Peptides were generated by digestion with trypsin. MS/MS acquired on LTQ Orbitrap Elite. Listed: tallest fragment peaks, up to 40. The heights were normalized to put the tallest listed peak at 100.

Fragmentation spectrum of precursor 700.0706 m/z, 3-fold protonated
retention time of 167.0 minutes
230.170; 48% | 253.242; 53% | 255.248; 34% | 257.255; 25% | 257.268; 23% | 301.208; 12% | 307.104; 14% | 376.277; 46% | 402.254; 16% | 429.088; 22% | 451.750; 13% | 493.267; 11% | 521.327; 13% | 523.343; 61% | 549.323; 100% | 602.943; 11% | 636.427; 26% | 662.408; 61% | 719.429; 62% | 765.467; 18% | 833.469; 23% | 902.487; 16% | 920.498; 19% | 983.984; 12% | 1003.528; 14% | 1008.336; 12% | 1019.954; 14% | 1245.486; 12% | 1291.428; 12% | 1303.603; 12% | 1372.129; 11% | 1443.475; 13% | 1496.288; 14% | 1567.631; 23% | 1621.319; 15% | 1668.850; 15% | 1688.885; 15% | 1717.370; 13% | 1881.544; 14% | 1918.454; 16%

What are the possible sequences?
{"(+229.16)-ATFIGNSTAIQELFK(+229.16)": "almost certain"}

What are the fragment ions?
549.323 b3; 719.429 b5; 662.408 b4; 523.343 y2; 230.170 intact tag; 376.277 y1; 636.427 y3; 833.469 b6; 920.498 b7; 765.467 y4; 402.254 b2; 902.487 b7-H2O; 1003.528 b8-H2O; 521.327 a3; 301.208 b1

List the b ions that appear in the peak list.
b1, b2, b3, b4, b5, b6 and b7.